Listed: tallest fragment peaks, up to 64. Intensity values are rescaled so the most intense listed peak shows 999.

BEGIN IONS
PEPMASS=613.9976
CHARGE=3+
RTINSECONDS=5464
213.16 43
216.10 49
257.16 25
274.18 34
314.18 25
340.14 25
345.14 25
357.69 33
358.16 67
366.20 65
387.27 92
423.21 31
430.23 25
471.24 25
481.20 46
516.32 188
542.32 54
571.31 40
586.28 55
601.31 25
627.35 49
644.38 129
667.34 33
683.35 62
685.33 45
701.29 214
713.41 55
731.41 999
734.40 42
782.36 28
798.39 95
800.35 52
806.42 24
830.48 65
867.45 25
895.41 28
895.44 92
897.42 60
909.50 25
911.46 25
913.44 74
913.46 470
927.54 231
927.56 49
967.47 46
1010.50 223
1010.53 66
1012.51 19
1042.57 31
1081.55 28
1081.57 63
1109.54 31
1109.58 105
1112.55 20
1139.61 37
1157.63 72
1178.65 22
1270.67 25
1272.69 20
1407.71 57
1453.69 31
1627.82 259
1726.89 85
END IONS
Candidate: IVYGHIDDPVSQEIVR (confidence 0.98)
Elemental formula: C82H130N22O26; Calculated monoisotopic mass: 1838.9527 Da; Intensity explained: 59%; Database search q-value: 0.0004; Order taken from the database: Y3-G4, I6-D8, I14-R16
Peak annotations:
387.27 y(3)
516.32 y(4)
644.38 y(5)
731.41 y(6)
366.20 y(6)²⁺
830.48 y(7)
927.54 y(8)
1270.67 y(11)
1407.71 y(12)
1627.82 y(14)
1726.89 y(15)
213.16 b(2)
913.44 b(8)
1010.50 b(9)
1109.58 b(10)
1453.69 b(13)
627.35 y(5)-NH3
314.18 y(5)-NH3²⁺
713.41 y(6)-H2O
357.69 y(6)-NH3²⁺
909.50 y(8)-H2O
895.44 b(8)-H2O
1081.57 a(10)
345.14 internal SQE
471.24 internal YGHI

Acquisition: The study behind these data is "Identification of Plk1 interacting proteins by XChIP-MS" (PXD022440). Origin (species): Xenopus laevis. The study asks which chromatin-bound and nuclear proteins interact with Polo-like kinase 1 during unperturbed DNA replication in Xenopus egg extracts. Sperm nuclei replicated in extract for 15 or 60 minutes were cross-linked, their chromatin was sheared, and it was immunoprecipitated with anti-Plk1 or pre-immune control serum before shotgun proteomics. Conditions of this sample: material: chromatin immunoprecipitate from sperm nuclei replicated in egg extract; extract: formaldehyde cross-linked chromatin immunoprecipitation, in-gel tryptic digest. Digestion protease: trypsin. The data come from TripleTOF 4600.